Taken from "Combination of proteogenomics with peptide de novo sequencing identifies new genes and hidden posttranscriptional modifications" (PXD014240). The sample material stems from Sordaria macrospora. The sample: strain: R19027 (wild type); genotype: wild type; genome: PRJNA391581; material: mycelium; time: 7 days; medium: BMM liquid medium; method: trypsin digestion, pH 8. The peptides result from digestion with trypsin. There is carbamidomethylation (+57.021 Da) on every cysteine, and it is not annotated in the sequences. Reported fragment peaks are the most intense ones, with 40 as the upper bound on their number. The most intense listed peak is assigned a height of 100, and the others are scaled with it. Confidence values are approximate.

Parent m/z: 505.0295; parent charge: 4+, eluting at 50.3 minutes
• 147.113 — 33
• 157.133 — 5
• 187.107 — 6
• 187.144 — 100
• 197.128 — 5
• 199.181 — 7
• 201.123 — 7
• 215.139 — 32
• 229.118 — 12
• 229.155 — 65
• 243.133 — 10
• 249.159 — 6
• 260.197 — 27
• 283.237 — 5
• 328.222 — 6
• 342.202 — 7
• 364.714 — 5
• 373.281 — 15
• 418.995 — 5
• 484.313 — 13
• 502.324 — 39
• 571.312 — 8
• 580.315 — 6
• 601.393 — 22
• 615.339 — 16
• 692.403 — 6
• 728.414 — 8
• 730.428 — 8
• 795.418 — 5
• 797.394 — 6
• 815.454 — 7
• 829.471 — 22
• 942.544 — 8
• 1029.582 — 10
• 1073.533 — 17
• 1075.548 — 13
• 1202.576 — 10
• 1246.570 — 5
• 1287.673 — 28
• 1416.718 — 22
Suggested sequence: TILAHGVHLSEEEVEIIK
Confidence in the match: 99%
Molecular formula: C90H149N23O29 | Calculated monoisotopic mass: 2016.0892 Da | Precursor mass error: -0.1 ppm | Bonds covered: 12 of 17 | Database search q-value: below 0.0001 | Protein match: Guanine deaminase (SMACR_00842, A0A8S8ZFT9) | Residues: 295-312
Peak identities: y1 147.113, y2 260.197, y3 373.281, y3(2+) 187.144, y4 502.324, y5 601.393, y6 730.428, y9 1075.548, b2 215.139, b3 328.222, b7 692.403, b8 829.471, b9 942.544, b10 1029.582, b12 1287.673, b13 1416.718, y4-H2O 484.313, b2-H2O 197.128, internal-LS 201.123, internal-EV 229.118, internal-EI 243.133, internal-VEI 342.202